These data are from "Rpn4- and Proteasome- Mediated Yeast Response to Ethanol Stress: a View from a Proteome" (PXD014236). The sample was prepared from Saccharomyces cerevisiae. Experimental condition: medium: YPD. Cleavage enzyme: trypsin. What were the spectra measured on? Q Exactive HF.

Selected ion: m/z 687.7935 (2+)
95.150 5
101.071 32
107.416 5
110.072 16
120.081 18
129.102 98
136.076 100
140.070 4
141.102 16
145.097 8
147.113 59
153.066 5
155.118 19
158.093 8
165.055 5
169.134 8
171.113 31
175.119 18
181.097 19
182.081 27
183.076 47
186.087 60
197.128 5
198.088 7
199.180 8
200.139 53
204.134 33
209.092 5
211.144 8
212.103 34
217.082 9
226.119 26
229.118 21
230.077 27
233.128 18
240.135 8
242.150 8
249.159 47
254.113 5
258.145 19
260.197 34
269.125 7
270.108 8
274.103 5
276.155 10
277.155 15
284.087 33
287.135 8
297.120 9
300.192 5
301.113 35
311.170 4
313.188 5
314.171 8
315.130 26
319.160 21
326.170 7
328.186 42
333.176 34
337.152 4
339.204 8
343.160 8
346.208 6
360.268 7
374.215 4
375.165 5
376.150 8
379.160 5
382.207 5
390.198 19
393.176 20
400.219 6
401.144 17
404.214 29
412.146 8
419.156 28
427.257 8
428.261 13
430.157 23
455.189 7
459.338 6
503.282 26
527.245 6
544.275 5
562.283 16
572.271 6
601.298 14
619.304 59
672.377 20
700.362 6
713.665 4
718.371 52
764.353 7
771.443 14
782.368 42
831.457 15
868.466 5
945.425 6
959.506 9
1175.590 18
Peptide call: (ac)-SANDYYGGTAGEK (firm, 99%)
Mods: acetylation on the N-terminus
Theoretical neutral mass: 1373.5735 Da
Explained intensity: 36%
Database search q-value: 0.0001
Organism: Saccharomyces cerevisiae
Annotation:
m/z 129.102: y1-H2O
m/z 136.076: Y immonium
m/z 147.113: y1
m/z 183.076: b2-H2O
m/z 258.145: y2-H2O
m/z 276.155: y2
m/z 287.135: a3
m/z 297.120: b3-H2O
m/z 301.113: int AND
m/z 315.130: b3
m/z 333.176: y3
m/z 379.160: int YGGT
m/z 404.214: y4
m/z 412.146: b4-H2O
m/z 430.157: b4
m/z 544.275: y6-H2O
m/z 562.283: y6
m/z 601.298: y7-H2O
m/z 619.304: y7
m/z 764.353: y8-H2O
m/z 782.368: y8
m/z 945.425: y9